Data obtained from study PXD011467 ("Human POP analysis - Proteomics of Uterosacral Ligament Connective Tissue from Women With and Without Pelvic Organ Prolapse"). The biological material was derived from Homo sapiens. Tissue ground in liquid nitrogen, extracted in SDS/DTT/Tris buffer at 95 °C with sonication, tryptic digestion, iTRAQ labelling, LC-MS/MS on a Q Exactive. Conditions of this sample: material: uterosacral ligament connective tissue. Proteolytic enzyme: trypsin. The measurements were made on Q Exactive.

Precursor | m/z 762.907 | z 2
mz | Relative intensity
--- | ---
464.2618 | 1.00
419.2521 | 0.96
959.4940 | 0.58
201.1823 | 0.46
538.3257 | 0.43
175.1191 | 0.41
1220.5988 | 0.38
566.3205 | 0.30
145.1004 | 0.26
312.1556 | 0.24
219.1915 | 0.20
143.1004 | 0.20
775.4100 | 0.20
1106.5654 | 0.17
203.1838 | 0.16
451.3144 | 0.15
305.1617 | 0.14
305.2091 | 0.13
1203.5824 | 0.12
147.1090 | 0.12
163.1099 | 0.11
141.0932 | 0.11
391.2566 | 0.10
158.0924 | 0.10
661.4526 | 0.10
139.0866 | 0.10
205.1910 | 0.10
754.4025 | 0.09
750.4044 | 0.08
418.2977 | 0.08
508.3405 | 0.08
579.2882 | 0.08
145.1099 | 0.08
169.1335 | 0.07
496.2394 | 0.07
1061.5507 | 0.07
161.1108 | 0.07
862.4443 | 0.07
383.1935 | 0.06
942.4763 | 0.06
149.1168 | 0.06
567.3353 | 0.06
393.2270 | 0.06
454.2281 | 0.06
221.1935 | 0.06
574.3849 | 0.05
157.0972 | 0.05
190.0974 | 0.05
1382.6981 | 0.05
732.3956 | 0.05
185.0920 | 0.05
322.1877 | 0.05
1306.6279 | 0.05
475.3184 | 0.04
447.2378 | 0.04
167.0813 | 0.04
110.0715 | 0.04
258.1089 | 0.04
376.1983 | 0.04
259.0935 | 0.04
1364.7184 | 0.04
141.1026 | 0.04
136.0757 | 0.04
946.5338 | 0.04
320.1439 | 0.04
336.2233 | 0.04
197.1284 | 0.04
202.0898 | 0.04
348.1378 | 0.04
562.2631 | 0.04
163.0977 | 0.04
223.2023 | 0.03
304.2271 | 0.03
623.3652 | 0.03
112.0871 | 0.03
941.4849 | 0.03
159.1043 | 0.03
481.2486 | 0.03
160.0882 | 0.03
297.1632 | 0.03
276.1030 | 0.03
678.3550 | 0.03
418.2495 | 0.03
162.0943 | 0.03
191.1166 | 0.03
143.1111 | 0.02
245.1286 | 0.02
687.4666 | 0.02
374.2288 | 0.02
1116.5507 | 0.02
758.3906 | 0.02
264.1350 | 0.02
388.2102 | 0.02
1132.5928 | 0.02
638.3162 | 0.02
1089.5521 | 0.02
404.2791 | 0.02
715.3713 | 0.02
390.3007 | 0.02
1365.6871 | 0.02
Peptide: [+304.2054]-NFPSPVDAAFR - secure
Chemical formula: C63[13C]7H105N18[15N]O19
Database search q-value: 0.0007
Neutral mass: 1523.799 Da
Residues whose order the peaks leave open: none
What each peak is: 112.0871 is imm. R-NH3, 157.0972 is int(PS-CO), 158.0924 is y1-NH3, 167.0813 is int(PS-H2O), 169.1335 is int(PV-CO), 175.1191 is y1, 185.0920 is int(PS), 197.1284 is int(PV), 245.1286 is int(FP), 258.1089 is int(DAA), 305.1617 is y2-NH3, 312.1556 is int(PVD), 322.1877 is y2, 376.1983 is y3-NH3, 383.1935 is int(PVDA), 388.2102 is y7++, 391.2566 is a1, 393.2270 is y3, 419.2521 is b1, 447.2378 is y4-NH3, 454.2281 is int(PVDAA), 464.2618 is y4, 496.2394 is int(PSPVD), 538.3257 is a2, 562.2631 is y5-NH3, 566.3205 is b2, 579.2882 is y5, 678.3550 is y6, 732.3956 is b4-H2O, 750.4044 is b4, 754.4025 is p-NH3++, 758.3906 is y7-NH3, 775.4100 is y7, 862.4443 is y8, 941.4849 is y9-H2O, 942.4763 is y9-NH3, 946.5338 is b6, 959.4940 is y9, 1061.5507 is b7, 1089.5521 is y10-NH3, 1106.5654 is y10, 1132.5928 is b8